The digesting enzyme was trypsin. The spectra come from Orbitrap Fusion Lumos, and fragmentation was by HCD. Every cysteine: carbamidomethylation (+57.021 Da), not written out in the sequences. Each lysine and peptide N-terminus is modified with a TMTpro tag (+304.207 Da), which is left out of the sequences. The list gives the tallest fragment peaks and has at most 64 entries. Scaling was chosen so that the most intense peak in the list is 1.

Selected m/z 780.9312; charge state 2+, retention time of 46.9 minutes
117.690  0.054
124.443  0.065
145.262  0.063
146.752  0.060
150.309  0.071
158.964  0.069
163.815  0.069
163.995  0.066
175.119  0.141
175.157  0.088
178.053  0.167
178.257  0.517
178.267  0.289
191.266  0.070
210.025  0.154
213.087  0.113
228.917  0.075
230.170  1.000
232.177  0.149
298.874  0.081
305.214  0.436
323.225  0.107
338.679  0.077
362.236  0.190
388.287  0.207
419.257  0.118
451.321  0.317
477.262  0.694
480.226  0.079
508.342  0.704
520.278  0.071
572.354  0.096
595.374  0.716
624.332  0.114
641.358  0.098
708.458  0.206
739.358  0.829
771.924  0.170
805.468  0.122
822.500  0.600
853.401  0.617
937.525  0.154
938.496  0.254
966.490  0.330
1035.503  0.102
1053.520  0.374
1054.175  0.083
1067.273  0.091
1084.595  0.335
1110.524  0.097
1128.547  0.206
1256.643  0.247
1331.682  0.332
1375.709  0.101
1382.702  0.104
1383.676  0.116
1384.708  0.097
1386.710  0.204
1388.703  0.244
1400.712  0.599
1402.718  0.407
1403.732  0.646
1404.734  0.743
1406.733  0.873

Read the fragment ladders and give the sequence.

For precursor m/z 780.9312 and charge 2+: neutral mass 1559.848 Da.

y fragments, read from the C-terminus, starting with one water and one proton (19.018):
y1 451.321: +432.303 = K(+304.21)
y2 508.342: +57.021 = G
y3 595.374: +87.032 = S
y4 708.458: +113.084 = L/I
y5 822.500: +114.042 = N
y6 937.525: +115.025 = D
y7 1084.595: +147.070 = F
MH+ exceeds the last y ion by 476.26, corresponding to a gap (could be D + G, after taking off the terminal +304.21, in either order)

b series read N-terminus first; origin at a proton (1.007):
b1 362.236: +361.229 = G with the terminal +304.21
b2 477.262: +115.026 = D
b3 624.332: +147.070 = F
b4 739.358: +115.026 = D
b5 853.401: +114.043 = N
b6 966.490: +113.089 = L/I
b7 1053.520: +87.030 = S
Delta mass, final b ion to full peptide (MH+ minus water): 489.32 = a gap (could be G + K(+304.21), in either order)

It matches GDFDNLSGK, which is 1559.844 Da by calculation. These steps cannot tell L from I.

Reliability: secure, 99%
Fragment ions: 451.32: y1, 508.34: y2, 595.37: y3, 708.46: y4, 822.50: y5, 937.53: y6, 1084.60: y7, 362.24: b1, 477.26: b2, 624.33: b3, 739.36: b4, 853.40: b5, 966.49: b6, 1053.52: b7, 805.47: y5-NH3, 1035.50: b7-H2O, 938.50: a6, 771.92: precursor-H2O++, 305.21: intact tag